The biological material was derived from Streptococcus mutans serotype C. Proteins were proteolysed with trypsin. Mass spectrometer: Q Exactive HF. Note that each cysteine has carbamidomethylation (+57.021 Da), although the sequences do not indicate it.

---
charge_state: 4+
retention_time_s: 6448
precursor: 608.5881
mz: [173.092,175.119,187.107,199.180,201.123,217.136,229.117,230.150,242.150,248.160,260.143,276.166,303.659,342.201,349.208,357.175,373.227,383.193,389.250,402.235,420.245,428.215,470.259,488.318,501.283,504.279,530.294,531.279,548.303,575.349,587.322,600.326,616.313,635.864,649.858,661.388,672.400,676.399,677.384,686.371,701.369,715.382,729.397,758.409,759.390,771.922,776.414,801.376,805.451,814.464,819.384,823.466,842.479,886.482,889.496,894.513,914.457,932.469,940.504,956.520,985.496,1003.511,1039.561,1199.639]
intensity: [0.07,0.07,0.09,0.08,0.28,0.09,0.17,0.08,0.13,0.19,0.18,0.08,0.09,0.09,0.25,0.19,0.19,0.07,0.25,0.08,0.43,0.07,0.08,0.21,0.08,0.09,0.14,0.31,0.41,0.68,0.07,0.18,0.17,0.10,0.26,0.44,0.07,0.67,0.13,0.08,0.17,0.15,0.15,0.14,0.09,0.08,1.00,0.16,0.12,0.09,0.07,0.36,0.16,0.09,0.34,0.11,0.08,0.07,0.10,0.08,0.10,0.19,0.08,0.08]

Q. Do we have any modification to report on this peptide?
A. Negative.

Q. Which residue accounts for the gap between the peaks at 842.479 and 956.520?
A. The gap is 114.041, which matches asparagine (N), residue mass 114.043.

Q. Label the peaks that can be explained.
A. 248.16 (y2 +TK); 349.21 (y3 +T); 420.25 (y4 +A); 548.30 (y5 +Q); 661.39 (y6 +L); 776.41 (y7 +D); 889.50 (y8 +L); 260.14 (b2 +MK); 373.23 (b3 +I); 501.28 (b4 +Q); 616.31 (b5 +D); 729.40 (b6 +L); 842.48 (b7 +L); 956.52 (b8 +N); 1199.64 (b10 +KD); 600.33 (b10++); 649.86 (b11++ +V); 715.38 (b12++ +M); 771.92 (b13++ +L); 230.15 (y2-H2O); 402.24 (y4-H2O); 530.29 (y5-H2O); 531.28 (y5-NH3); 758.41 (y7-H2O); 759.39 (y7-NH3); 173.09 (int(AT)); 201.12 (int(DL-CO)); 229.12 (int(DL)); 242.15 (int(IQ)); 342.20 (int(DLL)); 357.18 (int(IQD)); 428.22 (int(DLQA)); 470.26 (int(IQDL))

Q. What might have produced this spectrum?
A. MKIQDLLNKDVMLLDLQATTK, secure
Likely interfering peptide: EADIKFDLAFTSVLTR, 3+, precursor 609.33. Ions: 175.12 (y1); 276.17 (y2); 389.25 (y3); 488.32 (y4); 575.35 (y5); 676.40 (y6); 819.38 (b7); 823.47 (y7); 932.47 (b8); 1003.51 (b9)